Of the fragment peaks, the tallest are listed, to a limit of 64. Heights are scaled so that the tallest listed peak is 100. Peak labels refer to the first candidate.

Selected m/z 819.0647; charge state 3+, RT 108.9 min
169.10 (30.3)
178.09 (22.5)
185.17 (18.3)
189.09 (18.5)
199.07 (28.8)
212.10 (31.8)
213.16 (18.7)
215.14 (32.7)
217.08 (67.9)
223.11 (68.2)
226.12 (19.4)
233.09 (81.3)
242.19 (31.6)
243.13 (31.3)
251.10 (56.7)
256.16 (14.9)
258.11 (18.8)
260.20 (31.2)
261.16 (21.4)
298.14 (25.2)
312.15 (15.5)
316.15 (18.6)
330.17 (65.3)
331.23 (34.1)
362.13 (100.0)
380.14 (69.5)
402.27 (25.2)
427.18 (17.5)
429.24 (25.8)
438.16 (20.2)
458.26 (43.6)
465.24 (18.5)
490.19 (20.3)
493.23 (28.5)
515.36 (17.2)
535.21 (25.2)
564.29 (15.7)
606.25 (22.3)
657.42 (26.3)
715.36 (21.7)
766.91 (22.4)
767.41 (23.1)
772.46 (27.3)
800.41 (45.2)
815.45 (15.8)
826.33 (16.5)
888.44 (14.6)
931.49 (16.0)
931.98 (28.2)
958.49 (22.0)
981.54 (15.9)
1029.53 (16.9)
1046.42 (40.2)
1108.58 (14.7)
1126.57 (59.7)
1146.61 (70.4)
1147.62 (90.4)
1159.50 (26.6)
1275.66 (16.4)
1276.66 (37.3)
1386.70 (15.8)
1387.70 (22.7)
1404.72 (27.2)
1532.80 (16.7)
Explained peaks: y2 +NK = 261.16 | y7 = 800.41 | y9 +GT = 958.49 | y10 +A = 1029.53 | y11 +P = 1126.57 | b7 = 826.33 | b9 +YG = 1046.42 | b10 +L = 1159.50 | y11-H2O = 1108.58 | b4-H2O = 438.16 | b5-H2O = 535.21 | b6-H2O = 606.25
First choice: EPNDPAW(+15.99)YGLVAPAGTPDDVINK 40% or other 60%
Neutral mass: 2454.172 Da

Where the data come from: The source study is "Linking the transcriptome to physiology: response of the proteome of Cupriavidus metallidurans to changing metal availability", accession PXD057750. The specimen is from Cupriavidus metallidurans CH34. Sample conditions: medium: Tris-buffered mineral salt medium with sodium gluconate. Proteins were digested with trypsin. Fragmentation was carried out by HCD, with Orbitrap Exploris 480 as the instrument.